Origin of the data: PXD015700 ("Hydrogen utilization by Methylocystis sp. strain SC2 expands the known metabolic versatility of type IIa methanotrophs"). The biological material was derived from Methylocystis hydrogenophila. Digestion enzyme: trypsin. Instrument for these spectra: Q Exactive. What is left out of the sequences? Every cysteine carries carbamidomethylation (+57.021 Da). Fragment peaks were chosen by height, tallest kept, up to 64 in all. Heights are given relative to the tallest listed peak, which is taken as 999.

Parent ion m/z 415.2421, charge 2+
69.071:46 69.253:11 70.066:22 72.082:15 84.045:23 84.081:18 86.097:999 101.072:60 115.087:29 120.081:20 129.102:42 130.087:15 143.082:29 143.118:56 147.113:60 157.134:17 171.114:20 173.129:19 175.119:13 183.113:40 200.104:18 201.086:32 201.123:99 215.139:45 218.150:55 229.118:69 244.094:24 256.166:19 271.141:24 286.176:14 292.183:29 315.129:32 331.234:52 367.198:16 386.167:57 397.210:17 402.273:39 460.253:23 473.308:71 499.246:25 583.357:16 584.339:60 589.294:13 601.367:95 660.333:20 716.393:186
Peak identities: [(147.113, "y1 +K"), (218.150, "y2 +A"), (331.234, "y3 +L"), (402.273, "y4 +A"), (473.308, "y5 +A"), (601.367, "y6 +Q"), (716.393, "y7 +D"), (229.118, "b2 +ID"), (499.246, "b5 +QAA"), (129.102, "y1-H2O"), (130.087, "y1-NH3"), (584.339, "y6-NH3"), (201.123, "a2"), (115.087, "int AA-CO"), (143.082, "int AA"), (200.104, "int QA"), (244.094, "int DQ"), (256.166, "int AAL"), (271.141, "int QAA"), (315.129, "int DQA"), (386.167, "int DQAA"), (84.045, "imm. Q-NH3"), (84.081, "imm. K-NH3"), (86.097, "imm. L/I"), (101.072, "imm. Q")]
Shortlist:
1. IDQAALAK - 99%
Modifications: none
Elemental formula: C36H64N10O12
Calculated mass: 828.4705 Da
Intensity explained: 81%
Bonds covered: 7 of 7
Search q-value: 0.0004
Measured neutral mass: 828.470 Da